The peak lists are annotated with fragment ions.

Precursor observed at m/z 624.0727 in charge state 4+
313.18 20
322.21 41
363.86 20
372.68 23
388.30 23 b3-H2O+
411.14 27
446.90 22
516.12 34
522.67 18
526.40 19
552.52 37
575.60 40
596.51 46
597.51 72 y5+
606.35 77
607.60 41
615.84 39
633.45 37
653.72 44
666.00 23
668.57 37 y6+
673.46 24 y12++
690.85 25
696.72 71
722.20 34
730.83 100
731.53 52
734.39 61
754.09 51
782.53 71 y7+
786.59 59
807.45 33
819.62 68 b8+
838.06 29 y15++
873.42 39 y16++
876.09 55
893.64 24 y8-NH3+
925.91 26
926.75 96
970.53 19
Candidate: EYLGEGVADDVK[+8.0142]EAVQNAVETLK[+8.0142] - 90%
Mods: a heavy SILAC label on K12 and a heavy SILAC label on K23
Chemical formula: C95[13C]12H173N23[15N]4O40
Calculated mass: 2492.2617 Da
Precursor error: -0.0 ppm
Intensity explained: 23%
Backbone bonds with an ion: 6 of 22
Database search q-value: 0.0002
Source protein: Glutamyl-tRNA(Gln) amidotransferase subunit A (gatA, A6QIC8)
Residues whose order the peaks leave open: E1-V7, D9-V11, K12-Q16, V19-K23

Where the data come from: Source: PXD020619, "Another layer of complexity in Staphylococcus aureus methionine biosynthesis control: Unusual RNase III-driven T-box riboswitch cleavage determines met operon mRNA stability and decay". Source species: Staphylococcus aureus subsp. aureus str. Newman. Sample conditions: strain: Newman; material: cells; medium: chemically defined medium without methionine; treatment: methionine addition after methionine deprivation; dose: 10 mM methionine. The peptides come from proteins digested with trypsin. MS2 resolution: low (0.5 m/z tolerance).